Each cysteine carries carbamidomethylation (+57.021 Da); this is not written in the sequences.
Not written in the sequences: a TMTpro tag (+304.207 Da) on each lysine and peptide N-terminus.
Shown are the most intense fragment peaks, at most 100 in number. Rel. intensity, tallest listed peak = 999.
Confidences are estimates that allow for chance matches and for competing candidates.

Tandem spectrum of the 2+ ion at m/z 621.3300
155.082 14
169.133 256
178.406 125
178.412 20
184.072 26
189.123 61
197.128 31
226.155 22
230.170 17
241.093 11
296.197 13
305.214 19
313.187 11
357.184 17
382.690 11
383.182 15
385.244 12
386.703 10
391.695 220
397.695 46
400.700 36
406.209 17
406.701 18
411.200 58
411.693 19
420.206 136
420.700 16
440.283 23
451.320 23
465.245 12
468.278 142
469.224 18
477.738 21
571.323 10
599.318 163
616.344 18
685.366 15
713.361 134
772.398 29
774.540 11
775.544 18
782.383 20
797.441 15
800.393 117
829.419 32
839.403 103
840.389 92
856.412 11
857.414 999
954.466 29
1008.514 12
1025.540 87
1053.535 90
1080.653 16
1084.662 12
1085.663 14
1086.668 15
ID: YMNSGPVVA (prob. 99%)
Modifications: only the fixed ones | Molecular formula: C49[13C]7H89N11[15N]2O16S | Intensity explained: 70% | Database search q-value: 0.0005 | Neutral mass: 1240.645 Da | Specificity: one end was not made by the enzyme | Residues whose order the peaks leave open: V8-A9
Fragment ions:
b5: 857.414
int PV-CO: 169.133
b2: 599.318
b1: 468.278
b3: 713.361
b4: 800.393
b5-H2O: 839.403
b5-NH3: 840.389
b7: 1053.535
a7: 1025.540
y2: 189.123
a5: 829.419
int PV: 197.128
b6: 954.466
a4: 772.398
a1: 440.283
b4-H2O: 782.383
whole tag: 305.214
a3: 685.366
int GP: 155.082
int PVV: 296.197
y4: 385.244
a2: 571.323

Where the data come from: The sample derives from Homo sapiens. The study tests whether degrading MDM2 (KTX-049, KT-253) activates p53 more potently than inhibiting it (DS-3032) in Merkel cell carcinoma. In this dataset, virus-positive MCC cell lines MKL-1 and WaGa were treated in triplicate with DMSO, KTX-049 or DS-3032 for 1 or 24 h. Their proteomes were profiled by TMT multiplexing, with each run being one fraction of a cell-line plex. Peptides were produced with trypsin as the protease. Mass spectrometer: Orbitrap Fusion Lumos. Fragmentation method: HCD.